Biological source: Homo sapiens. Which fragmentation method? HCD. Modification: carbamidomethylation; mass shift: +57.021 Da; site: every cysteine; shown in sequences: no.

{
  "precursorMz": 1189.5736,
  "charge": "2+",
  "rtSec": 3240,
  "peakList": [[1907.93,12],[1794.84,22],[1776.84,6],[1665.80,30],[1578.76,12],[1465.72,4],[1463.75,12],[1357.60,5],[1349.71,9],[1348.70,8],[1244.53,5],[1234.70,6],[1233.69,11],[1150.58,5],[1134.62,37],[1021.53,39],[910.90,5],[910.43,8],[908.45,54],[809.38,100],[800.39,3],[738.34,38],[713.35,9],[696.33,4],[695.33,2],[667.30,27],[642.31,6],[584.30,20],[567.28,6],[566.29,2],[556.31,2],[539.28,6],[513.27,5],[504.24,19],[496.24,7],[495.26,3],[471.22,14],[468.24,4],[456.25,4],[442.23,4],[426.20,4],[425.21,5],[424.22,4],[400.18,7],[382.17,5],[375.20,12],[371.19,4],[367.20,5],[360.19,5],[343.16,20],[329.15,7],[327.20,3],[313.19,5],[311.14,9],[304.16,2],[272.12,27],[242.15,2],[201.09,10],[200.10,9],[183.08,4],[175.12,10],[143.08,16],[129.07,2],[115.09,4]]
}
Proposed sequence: AAEAQLESDDDVLLVAAYEAER (99%)
Modified residues: none | Calculated monoisotopic mass: 2377.1285 Da | Precursor error: +1.7 ppm | From protein: Fanconi anemia group M protein (FANCM, Q8IYD8)
Fragment ions: {"115.09": "a2", "143.08": "b2", "175.12": "y1", "183.08": "internal-AE-H2O", "200.10": "internal-AQ", "201.09": "internal-AE", "242.15": "internal-QL", "272.12": "b3", "304.16": "y2", "311.14": "internal-EAQ-H2O", "313.19": "internal-AQL", "329.15": "internal-EAQ", "343.16": "b4", "371.19": "internal-QLE", "375.20": "y3", "400.18": "internal-AEAQ", "442.23": "internal-EAQL", "471.22": "b5", "504.24": "y4", "556.31": "a6", "566.29": "b6-H2O", "567.28": "b6-NH3", "584.30": "b6", "667.30": "y5", "695.33": "b7-H2O", "696.33": "b7-NH3", "713.35": "b7", "738.34": "y6", "800.39": "b8", "809.38": "y7", "908.45": "y8", "1021.53": "y9", "1134.62": "y10", "1233.69": "y11", "1244.53": "b12", "1348.70": "y12", "1349.71": "y12 13C", "1357.60": "b13", "1463.75": "y13", "1578.76": "y14", "1665.80": "y15", "1776.84": "y16-H2O", "1794.84": "y16", "1907.93": "y17"}